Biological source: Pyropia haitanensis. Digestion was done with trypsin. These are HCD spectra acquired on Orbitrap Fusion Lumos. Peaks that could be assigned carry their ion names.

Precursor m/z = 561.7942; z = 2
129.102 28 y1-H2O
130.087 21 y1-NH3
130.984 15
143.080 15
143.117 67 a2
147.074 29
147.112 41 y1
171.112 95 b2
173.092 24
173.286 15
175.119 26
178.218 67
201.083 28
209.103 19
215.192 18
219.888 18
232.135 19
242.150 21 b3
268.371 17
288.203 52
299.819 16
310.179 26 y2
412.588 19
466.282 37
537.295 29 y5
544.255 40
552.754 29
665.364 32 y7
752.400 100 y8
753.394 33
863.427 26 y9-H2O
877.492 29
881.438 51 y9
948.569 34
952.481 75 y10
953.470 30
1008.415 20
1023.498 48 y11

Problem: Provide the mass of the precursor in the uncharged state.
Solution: The expression (m/z − 1.00728) × 2 evaluates to 1121.574 Da.

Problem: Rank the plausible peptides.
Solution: {"VAAESGAAGVYK": "confident"}